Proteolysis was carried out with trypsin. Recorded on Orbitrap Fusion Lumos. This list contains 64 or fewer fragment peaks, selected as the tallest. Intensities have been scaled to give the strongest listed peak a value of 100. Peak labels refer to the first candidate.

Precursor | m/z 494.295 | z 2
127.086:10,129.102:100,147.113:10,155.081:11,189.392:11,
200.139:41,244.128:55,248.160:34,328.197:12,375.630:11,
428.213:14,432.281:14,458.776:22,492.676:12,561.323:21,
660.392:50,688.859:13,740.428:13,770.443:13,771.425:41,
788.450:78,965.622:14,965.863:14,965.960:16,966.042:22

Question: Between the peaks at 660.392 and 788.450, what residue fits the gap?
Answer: The observed gap, 128.058, agrees with the residue mass of glutamine (Q), 128.059.

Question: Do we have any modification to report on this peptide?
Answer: Nope.

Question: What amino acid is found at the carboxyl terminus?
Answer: Residue: lysine (K).

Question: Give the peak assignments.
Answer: 129.102 -> y(1)-H2O, 147.113 -> y(1), 200.139 -> b(2), 248.160 -> y(2), 328.197 -> b(3), 428.213 -> int. QVEA, 432.281 -> y(4), 458.776 -> y(8)++, 561.323 -> y(5), 660.392 -> y(6), 740.428 -> b(7), 770.443 -> y(7)-H2O, 771.425 -> y(7)-NH3, 788.450 -> y(7)

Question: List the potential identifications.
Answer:
#1 AKQVEAITK [high]

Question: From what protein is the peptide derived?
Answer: polynucleotide adenylyltransferase (SS50377_13432, V6M0H0), residues 127 to 135.

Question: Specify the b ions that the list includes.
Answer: b2, b3 and b7.